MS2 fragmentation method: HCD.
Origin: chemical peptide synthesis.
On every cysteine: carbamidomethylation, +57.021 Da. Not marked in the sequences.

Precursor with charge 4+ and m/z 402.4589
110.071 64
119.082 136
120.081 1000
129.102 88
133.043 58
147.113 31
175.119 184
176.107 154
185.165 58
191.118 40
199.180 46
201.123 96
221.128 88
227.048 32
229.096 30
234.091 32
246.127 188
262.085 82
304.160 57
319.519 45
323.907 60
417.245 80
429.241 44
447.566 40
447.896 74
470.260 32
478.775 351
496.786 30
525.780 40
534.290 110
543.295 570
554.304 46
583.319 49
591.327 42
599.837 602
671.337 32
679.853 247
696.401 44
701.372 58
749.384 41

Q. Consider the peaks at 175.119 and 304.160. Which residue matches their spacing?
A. The residue matching the gap of 129.041 is glutamate (E), residue mass 129.043.

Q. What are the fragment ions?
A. y(1) +R (175.12), y(2) +E (304.16), y(3) +L (417.25), y(4) +H (554.30), y(5) +F (701.37), y(6)²⁺ +R (429.24), y(7)²⁺ +V (478.78), y(7)³⁺ (319.52), y(8)²⁺ +E (543.30), y(9)²⁺ +I (599.84), y(10)²⁺ +C (679.85), y(7)-NH3²⁺ (470.26), y(8)-H2O²⁺ (534.29), y(9)-NH3²⁺ (591.33), y(10)-NH3²⁺ (671.34), a(2) (221.13), TC-CO internal (234.09), TC internal (262.09), imm(H) (110.07), imm(F) (120.08), imm(C(cam)) (133.04)

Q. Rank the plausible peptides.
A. FTCIEVRFHLER (confident)